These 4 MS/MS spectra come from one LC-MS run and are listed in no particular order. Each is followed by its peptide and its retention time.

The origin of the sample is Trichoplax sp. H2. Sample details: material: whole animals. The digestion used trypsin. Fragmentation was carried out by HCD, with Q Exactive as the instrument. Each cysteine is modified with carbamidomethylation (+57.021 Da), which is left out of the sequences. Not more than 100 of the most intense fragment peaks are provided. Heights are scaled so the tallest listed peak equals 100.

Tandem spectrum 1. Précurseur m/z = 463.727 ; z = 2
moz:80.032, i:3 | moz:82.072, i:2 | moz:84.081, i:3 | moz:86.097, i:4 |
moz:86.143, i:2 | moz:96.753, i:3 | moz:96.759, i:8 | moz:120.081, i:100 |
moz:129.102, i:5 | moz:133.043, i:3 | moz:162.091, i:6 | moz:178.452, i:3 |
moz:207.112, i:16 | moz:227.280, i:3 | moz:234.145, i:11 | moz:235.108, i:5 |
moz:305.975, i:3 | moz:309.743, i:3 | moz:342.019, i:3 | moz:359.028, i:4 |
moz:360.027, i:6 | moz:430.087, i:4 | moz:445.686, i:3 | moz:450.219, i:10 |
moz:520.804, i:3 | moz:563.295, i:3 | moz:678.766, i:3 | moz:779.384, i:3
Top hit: FSELSESK (confident, 99%)
Fragment assignments:
84.081,immonium K-NH3
86.097,immonium L/I
120.081,immonium F
129.102,y1-H2O
207.112,a2
234.145,y2
235.108,b2
450.219,y4
779.384,y7
RT (min): 239.5

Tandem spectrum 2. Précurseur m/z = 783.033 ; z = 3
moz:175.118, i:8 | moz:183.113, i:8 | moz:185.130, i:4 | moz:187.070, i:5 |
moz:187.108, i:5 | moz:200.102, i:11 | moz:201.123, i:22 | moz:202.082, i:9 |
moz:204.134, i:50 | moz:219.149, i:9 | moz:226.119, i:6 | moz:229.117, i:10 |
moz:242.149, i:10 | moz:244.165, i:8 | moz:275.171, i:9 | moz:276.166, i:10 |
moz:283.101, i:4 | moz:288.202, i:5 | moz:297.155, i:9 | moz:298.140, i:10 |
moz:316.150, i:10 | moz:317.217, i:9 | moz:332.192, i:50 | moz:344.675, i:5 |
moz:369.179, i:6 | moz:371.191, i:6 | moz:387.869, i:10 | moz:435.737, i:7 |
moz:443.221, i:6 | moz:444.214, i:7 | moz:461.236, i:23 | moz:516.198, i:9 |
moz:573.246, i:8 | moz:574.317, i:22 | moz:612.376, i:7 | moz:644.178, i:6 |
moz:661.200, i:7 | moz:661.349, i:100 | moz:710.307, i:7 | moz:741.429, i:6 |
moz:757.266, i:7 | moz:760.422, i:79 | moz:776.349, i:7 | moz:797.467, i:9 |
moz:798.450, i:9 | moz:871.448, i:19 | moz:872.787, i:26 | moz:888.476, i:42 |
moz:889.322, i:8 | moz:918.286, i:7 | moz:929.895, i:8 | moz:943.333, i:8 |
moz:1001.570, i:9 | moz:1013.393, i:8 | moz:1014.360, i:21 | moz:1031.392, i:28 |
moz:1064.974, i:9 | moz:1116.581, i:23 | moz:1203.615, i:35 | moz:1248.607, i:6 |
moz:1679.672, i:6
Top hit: SNDNDDIDAALSDLQVSLEGAGK (confident, 99%)
Fragment assignments:
183.113,int. LS-H2O
185.130,int. AL
187.070,int. DA
187.108,y2-NH3
201.123,int. LS
202.082,b2
204.134,y2
229.117,int. DI
242.149,int. LQ
275.171,y3
298.140,int. LSD-H2O
316.150,int. LSD
332.192,y4
371.191,int. IDAA
435.737,y9-H2O++
443.221,y5-H2O
444.214,y5-NH3
461.236,y5
574.317,y6
644.178,b6-NH3
661.200,b6
661.349,y7
757.266,b7-NH3
760.422,y8
871.448,y9-NH3
888.476,y9
889.322,b8
943.333,b9-NH3
1001.570,y10
1013.393,b10-H2O
1014.360,b10-NH3
1031.392,b10
1116.581,y11
1203.615,y12
RT (min): 393.3

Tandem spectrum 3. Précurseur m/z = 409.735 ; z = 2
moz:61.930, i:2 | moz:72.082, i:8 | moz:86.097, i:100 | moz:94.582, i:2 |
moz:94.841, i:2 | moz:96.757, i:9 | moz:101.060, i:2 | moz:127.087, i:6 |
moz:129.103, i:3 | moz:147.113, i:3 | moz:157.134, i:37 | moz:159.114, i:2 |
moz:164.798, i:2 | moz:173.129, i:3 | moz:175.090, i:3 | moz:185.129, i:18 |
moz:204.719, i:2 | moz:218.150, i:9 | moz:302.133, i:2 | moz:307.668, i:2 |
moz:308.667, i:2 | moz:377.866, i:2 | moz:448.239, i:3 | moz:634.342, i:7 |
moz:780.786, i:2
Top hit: LASVTEAK (probable, 95%)
Fragment assignments:
72.082,immonium V
86.097,immonium L/I
129.103,y1-H2O
147.113,y1
157.134,a2
185.129,b2
218.150,y2
302.133,int. TEA
308.667,y6-H2O++
448.239,y4
634.342,y6
RT (min): 203.3

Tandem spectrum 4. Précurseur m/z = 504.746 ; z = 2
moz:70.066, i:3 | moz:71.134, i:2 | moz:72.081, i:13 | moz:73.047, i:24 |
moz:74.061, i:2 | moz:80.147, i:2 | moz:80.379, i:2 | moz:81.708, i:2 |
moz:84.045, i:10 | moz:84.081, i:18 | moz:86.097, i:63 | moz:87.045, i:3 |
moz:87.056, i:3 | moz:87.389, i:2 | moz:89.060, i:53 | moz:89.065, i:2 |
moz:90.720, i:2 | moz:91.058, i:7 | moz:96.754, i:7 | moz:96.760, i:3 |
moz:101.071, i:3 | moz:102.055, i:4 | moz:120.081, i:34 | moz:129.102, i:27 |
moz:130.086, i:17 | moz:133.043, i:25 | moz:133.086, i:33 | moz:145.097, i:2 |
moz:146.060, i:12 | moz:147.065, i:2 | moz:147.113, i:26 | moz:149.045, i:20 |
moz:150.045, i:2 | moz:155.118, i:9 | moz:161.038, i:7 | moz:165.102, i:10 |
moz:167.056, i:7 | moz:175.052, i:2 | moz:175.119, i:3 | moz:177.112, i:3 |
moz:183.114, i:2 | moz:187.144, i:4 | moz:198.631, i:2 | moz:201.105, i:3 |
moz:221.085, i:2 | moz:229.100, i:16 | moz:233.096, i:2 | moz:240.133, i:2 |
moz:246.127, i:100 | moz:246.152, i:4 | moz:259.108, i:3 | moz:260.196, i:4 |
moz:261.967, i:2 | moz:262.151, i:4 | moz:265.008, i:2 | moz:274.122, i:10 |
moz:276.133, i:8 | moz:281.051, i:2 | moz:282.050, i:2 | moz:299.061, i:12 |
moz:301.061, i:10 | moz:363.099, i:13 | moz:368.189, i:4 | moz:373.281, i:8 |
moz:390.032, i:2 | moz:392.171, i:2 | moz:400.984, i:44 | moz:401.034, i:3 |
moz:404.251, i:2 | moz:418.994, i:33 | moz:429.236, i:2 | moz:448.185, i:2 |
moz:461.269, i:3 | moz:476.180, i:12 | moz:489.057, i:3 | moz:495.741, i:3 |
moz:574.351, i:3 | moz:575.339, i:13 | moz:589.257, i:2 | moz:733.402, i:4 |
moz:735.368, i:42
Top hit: CICSDLLK (confident, 99%)
Fragment assignments:
84.081,immonium K-NH3
86.097,immonium L/I
129.102,y1-H2O
130.086,y1-NH3
133.043,a1
147.113,y1
246.127,a2
260.196,y2
274.122,b2
363.099,int. CSD
368.189,y6++
373.281,y3
429.236,int. SDLL
476.180,int. ICSD
495.741,parent-H2O++
575.339,y5
735.368,y6
RT (min): 316.3